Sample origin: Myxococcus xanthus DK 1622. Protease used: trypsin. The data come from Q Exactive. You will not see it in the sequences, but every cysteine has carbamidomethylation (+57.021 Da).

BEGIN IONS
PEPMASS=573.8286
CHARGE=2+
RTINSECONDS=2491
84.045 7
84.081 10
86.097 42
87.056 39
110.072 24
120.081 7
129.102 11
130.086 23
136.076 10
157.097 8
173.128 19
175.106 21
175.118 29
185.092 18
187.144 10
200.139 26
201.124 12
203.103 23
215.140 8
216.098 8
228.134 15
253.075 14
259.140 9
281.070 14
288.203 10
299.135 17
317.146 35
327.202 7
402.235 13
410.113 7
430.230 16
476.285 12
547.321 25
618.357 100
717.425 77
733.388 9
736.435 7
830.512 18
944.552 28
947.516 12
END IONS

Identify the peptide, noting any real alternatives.
#1 TTNLVAASITR | high, 99%

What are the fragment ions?
immonium L/I 86.097
immonium N 87.056
int(SI-CO) 173.128
a2 175.106
y1 175.118
b2-H2O 185.092
int(IT-CO) 187.144
int(NL-CO) 200.139
int(SI) 201.124
b2 203.103
int(IT) 215.140
int(TN) 216.098
int(NL) 228.134
y2-NH3 259.140
b3-H2O 299.135
b3 317.146
int(NLV) 327.202
a4 402.235
b4 430.230
y4 476.285
y5 547.321
y6 618.357
y7 717.425
y8 830.512
y9 944.552

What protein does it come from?
Protease B (prtB, Q1D8L5), residues 90 to 100.

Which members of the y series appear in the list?
y1, y4, y5, y6, y7, y8 and y9.

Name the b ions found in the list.
b2, b3 and b4.

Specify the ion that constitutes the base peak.
Peak at m/z 618.357, assigned y6: the last 6 residues (AASITR), charge 1+.